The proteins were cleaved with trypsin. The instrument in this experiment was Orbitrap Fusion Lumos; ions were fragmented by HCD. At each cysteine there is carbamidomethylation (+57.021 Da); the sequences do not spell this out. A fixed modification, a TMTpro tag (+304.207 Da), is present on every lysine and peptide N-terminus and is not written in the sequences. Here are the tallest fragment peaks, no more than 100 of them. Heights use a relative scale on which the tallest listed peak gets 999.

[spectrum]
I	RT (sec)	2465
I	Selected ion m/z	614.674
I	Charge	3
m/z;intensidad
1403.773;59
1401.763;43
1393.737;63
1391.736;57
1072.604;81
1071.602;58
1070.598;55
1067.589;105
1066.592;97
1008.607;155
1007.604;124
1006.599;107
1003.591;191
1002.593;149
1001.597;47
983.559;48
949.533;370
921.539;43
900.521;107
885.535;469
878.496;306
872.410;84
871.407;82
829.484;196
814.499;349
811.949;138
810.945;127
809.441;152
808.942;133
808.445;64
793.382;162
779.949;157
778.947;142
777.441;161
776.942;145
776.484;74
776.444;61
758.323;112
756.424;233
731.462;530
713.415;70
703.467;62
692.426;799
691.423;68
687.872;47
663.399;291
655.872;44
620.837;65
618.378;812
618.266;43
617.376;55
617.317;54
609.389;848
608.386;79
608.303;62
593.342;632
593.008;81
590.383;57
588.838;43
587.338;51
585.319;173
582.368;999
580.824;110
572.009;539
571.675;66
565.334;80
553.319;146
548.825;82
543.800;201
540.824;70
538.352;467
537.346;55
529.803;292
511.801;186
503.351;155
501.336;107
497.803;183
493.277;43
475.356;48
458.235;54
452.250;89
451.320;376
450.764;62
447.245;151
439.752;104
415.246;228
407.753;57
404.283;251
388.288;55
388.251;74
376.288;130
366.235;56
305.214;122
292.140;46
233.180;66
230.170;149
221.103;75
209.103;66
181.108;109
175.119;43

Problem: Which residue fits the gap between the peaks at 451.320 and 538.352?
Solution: The gap is 87.032, which matches serine (S), residue mass 87.032.

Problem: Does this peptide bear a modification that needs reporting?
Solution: Reportable modification: yes; oxidation on M5 and oxidation on M8.

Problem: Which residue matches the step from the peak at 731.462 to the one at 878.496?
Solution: The match is methionine (M) with oxidation: gap 147.034, residue mass 147.035.

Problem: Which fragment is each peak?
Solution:
y1 +K 451.320
y2 +S 538.352
y3 +A 609.389
y4 +M(+15.99) 756.424
y5++ +H 447.245
b1 +V 404.283
b2 +V 503.351
b3 +D 618.378
b4 +L 731.462
b5 +M(+15.99) 878.496
b6 +A 949.533
b7++ +H 543.800
b8++ +M(+15.99) 617.317
y4-CH4SO 692.426
y5-CH4SO 829.484
y5-CH4SO++ 415.246
y6-CH4SO 900.521
b5-CH4SO 814.499
b6-CH4SO 885.535
a1 376.288
a2 475.356
a3 590.383
a4 703.467
a6 921.539
precursor-CH4SO+++ 593.342
intact tag 305.214

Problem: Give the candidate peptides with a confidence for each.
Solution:
- VVDLM(+15.99)AHM(+15.99)ASK | almost certain, 99%

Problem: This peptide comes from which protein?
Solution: Glyceraldehyde-3-phosphate dehydrogenase (GAPDH, P04406), residues 324 to 334.

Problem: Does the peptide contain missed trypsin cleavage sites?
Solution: Zero.

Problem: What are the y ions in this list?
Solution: y1, y2, y3, y4 and y5.